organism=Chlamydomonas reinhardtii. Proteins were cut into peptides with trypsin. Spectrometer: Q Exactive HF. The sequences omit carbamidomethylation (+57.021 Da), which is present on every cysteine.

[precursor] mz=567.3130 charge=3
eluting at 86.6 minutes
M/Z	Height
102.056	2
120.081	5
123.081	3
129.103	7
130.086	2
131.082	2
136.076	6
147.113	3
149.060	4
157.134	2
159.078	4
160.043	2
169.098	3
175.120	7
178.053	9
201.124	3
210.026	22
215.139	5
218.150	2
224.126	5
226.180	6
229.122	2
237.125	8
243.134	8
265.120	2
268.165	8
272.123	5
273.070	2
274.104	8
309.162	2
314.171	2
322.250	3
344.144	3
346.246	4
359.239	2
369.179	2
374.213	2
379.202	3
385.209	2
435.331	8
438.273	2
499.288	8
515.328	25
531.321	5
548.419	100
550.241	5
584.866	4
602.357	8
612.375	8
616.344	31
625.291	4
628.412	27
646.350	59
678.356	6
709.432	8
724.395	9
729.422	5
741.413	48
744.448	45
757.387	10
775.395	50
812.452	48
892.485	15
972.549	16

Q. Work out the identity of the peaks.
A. y7 at 646.350, y8 at 775.395, b8 at 812.452, b7 at 741.413, y8-H2O at 757.387, b7-NH3 at 724.395, b5 at 499.288, b6 at 612.375, b3-NH3 at 268.165, y1-H2O at 129.103, internal VGD at 272.123, y3 at 346.246, y2-NH3 at 201.124, y8-H2O++ at 379.202, y1 at 147.113, y1-NH3 at 130.086, internal LEA at 314.171, internal GDVL at 385.209, y2 at 218.150, imm(E) at 102.056

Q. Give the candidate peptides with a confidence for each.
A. KVGDVLEAIEGGADKAK
Chance of being right: 99%